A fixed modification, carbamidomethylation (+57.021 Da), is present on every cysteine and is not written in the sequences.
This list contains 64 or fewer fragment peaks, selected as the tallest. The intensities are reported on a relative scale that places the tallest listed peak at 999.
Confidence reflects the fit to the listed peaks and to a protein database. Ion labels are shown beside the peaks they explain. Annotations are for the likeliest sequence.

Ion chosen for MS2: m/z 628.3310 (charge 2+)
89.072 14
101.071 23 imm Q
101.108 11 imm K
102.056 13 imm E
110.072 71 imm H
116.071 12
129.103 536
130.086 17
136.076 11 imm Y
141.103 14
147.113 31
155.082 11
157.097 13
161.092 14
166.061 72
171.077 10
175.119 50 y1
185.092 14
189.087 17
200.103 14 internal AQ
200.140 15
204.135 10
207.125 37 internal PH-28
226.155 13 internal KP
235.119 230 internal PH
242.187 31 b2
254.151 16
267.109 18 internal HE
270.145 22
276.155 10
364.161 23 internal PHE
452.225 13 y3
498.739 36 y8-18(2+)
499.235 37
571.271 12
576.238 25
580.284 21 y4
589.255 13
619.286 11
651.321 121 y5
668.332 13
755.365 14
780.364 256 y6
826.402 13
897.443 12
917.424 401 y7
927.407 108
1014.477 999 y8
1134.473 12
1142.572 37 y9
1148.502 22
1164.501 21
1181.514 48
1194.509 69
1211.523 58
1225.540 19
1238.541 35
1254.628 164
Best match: LKPHEAQNYR, near certain
Modified residues: none | Calculated monoisotopic mass: 1254.6469 Da | Precursor mass error: +0.4 ppm | Intensity explained: 61% | Protein match: Transmembrane protein 163 (Tmem163, Q8C996) | Protein positions: 75-84

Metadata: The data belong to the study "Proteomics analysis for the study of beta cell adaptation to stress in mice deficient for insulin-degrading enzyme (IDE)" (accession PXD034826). Species: Mus musculus. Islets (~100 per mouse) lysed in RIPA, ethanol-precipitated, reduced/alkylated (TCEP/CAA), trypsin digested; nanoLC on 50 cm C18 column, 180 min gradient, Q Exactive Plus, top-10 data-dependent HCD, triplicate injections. Sample conditions: strain: NOD; material: pancreatic islets. Cleaved with trypsin. Fragment m/z values are singly charged equivalents where a charge could be assigned, and as recorded otherwise.